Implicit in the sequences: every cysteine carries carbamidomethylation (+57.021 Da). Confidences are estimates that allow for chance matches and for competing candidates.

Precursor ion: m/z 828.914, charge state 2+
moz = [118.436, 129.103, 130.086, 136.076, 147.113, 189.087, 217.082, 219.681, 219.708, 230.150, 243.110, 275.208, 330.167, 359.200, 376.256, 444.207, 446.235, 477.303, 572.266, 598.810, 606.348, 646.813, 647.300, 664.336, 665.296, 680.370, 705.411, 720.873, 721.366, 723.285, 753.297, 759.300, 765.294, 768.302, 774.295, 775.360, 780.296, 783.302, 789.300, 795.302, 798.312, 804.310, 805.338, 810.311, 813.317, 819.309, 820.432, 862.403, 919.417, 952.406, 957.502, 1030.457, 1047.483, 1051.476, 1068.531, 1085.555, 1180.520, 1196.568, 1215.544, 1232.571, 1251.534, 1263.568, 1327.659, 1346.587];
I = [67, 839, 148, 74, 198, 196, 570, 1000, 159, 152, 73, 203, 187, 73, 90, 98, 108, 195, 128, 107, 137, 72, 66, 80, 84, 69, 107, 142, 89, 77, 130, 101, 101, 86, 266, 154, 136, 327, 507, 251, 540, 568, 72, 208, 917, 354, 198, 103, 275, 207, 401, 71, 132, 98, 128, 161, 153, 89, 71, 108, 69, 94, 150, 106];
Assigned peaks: 147.113 = y1 +K, 275.208 = y2 +K, 376.256 = y3 +T, 477.303 = y4 +T, 606.348 = y5 +E, 705.411 = y6 +V, 820.432 = y7 +D, 957.502 = y8 +H, 1085.555 = y9 +Q, 1327.659 = y11 +NQ, 664.336 = y11 2+, 720.873 = y12 2+ +L, 217.082 = b2 +SE, 330.167 = b3 +L, 444.207 = b4 +N, 572.266 = b5 +Q, 952.406 = b8 +QHD, 1051.476 = b9 +V, 1180.520 = b10 +E, 129.103 = y1-H2O, 130.086 = y1-NH3, 1068.531 = y9-NH3, 1263.568 = b11-H2O, 189.087 = a2
Shortlist:
1. SELNQQHDVETTKK (99%)
Intensity explained: 38%; Cleavages seen: 12 of 13; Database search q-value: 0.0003; Measured neutral mass: 1655.813 Da; Residues whose order the peaks leave open: S1-E2

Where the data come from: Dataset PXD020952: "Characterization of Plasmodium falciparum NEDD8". The analysed material came from Plasmodium falciparum D10. Conditions of this sample: strain: D10; material: asexual erythrocytic stage parasites (saponin-isolated); treatment: anti-HA immunoprecipitation; medium: RPMI1640-albumax in human erythrocytes; time: asynchronous culture; extract: anti-HA immunoprecipitate, in-gel trypsin digest. The digesting enzyme was trypsin. Instrument = Q Exactive HF; fragmentation = HCD.